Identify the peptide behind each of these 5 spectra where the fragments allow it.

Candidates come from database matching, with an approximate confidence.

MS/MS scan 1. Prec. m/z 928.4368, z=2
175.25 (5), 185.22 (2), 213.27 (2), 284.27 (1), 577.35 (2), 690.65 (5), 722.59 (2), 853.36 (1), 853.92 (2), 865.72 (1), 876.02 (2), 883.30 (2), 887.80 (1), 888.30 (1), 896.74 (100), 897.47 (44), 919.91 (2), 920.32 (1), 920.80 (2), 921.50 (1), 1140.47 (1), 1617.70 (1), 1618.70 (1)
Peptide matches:
1) VLAEM(ox)REQYE(me)AMAER: 30%
Precursor neutral mass: 1854.859 Da
Fragment annotation: y1+ at 175.25 | a2+ at 185.22 | y5+ at 577.35 | b3+ at 284.27

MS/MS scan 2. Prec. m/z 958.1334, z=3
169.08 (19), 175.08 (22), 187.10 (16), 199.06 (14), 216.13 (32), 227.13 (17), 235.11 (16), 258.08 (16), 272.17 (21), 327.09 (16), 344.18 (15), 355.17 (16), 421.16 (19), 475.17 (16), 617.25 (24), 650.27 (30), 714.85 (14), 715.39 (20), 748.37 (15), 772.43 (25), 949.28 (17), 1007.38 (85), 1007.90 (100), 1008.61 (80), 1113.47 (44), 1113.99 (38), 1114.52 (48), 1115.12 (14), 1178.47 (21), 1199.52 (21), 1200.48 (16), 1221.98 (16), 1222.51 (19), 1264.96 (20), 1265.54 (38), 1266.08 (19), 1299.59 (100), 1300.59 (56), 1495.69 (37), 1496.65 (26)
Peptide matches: unidentified
Precursor neutral mass: 2871.378 Da

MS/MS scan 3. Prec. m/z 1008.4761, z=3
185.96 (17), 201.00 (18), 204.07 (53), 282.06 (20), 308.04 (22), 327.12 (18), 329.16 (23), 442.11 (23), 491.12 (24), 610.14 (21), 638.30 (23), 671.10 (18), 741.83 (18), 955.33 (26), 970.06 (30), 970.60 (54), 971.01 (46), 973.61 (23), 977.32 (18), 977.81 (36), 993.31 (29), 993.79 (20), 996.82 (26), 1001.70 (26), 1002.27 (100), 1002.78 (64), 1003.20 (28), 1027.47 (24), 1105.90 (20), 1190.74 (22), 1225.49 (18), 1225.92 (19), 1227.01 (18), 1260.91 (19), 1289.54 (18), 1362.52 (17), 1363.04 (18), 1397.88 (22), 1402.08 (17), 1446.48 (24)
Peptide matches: unidentified
Precursor neutral mass: 3022.406 Da

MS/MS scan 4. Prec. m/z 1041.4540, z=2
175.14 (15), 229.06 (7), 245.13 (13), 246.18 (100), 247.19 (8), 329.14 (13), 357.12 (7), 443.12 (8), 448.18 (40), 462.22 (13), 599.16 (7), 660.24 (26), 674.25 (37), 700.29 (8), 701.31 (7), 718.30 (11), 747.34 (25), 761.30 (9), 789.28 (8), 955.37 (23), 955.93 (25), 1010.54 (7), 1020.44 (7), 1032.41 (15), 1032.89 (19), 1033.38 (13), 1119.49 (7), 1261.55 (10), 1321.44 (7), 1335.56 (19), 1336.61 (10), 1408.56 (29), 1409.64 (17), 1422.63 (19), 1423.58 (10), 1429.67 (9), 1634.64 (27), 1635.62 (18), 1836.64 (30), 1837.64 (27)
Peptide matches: no reliable match
Precursor neutral mass: 2080.893 Da

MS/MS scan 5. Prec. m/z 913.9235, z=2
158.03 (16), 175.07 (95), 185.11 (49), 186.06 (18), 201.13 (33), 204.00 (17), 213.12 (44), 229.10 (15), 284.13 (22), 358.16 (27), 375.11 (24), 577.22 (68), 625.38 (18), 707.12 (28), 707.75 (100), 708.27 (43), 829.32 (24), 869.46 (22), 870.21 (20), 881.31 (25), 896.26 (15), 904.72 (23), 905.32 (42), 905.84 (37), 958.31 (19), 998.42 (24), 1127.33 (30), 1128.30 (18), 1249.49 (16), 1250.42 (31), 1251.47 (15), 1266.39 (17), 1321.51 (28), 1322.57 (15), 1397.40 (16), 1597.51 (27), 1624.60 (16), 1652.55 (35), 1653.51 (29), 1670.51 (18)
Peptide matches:
1) VLAEMREQ(deam)YEAMAER: 98%
Elemental formula: C76H123N21O27S2
Mass error: -0.8 ppm
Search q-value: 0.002
From protein: Keratin, type I cytoskeletal 13 (KRT13, P13646)
Precursor neutral mass: 1825.832 Da
Fragment annotation: y11++ at 707.75 | y1+ at 175.07 | y5+ at 577.22 | a2+ at 185.11 | b2+ at 213.12 | precursor-H2O++ at 905.32 | precursor-NH3++ at 905.84 | b14+ at 1652.55 | b10+ at 1250.42 | y9+ at 1127.33 | b14+ M+1 at 1653.51 | b11+ at 1321.51 | y3-NH3+ at 358.16 | y13-NH3+ at 1597.51 | y3+ at 375.11 | b7+ at 829.32 | y8+ at 998.42 | b3+ at 284.13 | y7+ at 869.46 | b8+ at 958.31 | y9+ M+1 at 1128.30 | y10-NH3+ at 1266.39 | y1-NH3+ at 158.03 | b10+ M+1 at 1251.47 | b11+ M+1 at 1322.57

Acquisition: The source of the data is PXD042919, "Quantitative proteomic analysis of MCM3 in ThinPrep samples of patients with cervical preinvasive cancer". This one is from Homo sapiens. Pilot clinical proteomics study testing whether proteins measured in residual ThinPrep cervical cytology samples (notably MCM3 and EVPL) can discriminate women with no lesion (NILM), ASC-US and low-grade lesion or worse (≥LSIL). These runs are the label-free DDA shotgun analyses of individual patient ThinPrep samples, measured in monthly batches on two Orbitrap instruments; targeted PRM was used for quantification. Digestion protease: trypsin. Fragment masses are of low resolution, good to about 0.5 m/z.